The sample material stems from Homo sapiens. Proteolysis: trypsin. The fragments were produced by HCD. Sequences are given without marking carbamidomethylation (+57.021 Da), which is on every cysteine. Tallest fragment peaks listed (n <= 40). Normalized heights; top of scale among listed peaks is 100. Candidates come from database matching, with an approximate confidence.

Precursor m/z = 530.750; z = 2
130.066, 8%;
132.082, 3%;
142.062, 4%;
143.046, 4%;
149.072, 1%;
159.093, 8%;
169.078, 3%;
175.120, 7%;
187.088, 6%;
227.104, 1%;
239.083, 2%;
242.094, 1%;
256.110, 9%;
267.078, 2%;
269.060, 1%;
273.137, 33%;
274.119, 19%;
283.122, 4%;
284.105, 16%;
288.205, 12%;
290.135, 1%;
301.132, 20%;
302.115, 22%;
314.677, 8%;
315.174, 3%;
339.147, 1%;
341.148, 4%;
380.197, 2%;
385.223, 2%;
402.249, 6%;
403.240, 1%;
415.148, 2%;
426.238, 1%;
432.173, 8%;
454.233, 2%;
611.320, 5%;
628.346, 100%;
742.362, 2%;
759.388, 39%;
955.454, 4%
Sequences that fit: {"N(+0.98)WMPENIR": "tentative", "NWMPENIR selected as M+1": "tentative"}
The 1 Da shift has two readings: isotope or deamidation.
From protein: Neuropilin-1 (NRP1, O14786)
Location: 456-463
Taxon: Homo sapiens
Precursor neutral mass: 1059.485 Da
Annotated peaks (first sequence):
130.066, 8% ?;
132.082, 3% ?;
142.062, 4% ?;
143.046, 4% ?;
149.072, 1% ?;
159.093, 8% imm. W;
169.078, 3% ?;
175.120, 7% y1;
187.088, 6% ?;
227.104, 1% PE internal;
239.083, 2% ?;
242.094, 1% ?;
256.110, 9% ?;
267.078, 2% ?;
269.060, 1% ?;
273.137, 33% ?;
274.119, 19% a2;
283.122, 4% ?;
284.105, 16% b2-H2O;
288.205, 12% y2;
290.135, 1% ?;
301.132, 20% ?;
302.115, 22% b2;
314.677, 8% y5 2+;
315.174, 3% ?;
339.147, 1% ?;
341.148, 4% PEN internal;
380.197, 2% y6 2+;
385.223, 2% y3-NH3;
402.249, 6% y3;
403.240, 1% ?;
415.148, 2% b3-H2O;
426.238, 1% ?;
432.173, 8% ?;
454.233, 2% PENI internal;
611.320, 5% y5-NH3;
628.346, 100% y5;
742.362, 2% y6-NH3;
759.388, 39% y6;
955.454, 4% ?